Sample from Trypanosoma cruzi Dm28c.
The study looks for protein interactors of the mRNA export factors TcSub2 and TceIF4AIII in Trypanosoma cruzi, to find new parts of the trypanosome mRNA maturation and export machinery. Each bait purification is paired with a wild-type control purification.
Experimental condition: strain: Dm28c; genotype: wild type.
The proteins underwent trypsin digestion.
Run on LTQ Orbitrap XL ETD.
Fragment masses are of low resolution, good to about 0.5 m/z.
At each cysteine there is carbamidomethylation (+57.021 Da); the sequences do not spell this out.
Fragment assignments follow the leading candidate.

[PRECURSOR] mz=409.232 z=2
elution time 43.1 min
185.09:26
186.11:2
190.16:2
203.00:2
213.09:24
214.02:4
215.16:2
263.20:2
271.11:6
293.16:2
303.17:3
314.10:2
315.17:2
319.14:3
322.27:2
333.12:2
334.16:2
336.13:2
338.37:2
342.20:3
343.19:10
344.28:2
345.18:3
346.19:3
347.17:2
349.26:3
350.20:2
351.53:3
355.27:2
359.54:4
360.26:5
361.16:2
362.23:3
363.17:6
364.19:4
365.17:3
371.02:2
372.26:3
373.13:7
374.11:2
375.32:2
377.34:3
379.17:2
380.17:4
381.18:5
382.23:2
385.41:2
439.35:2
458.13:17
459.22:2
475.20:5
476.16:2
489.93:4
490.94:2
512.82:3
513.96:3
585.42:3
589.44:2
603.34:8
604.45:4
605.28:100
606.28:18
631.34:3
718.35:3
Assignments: a2 185.09, b2 213.09, b3-H2O 342.20, y3 343.19, b3 360.26, y4 458.13, y4 iso1 459.22, b4 475.20, y5 605.28, y5 iso1 606.28, y6 718.35
Best match: VLFDPAR
How sure: 90%
Other candidates: none found
Chemical formula: C38H60N10O10; Monoisotopic mass: 816.4494 Da; Matched intensity: 58%; Bond coverage: 4 of 6; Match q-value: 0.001; Protein: Cytochrome P450 (TCDM_06603, V5AWA4); Location: 364-370; Observed mass: 816.449 Da; Order not fixed by the main ion series: P5-R7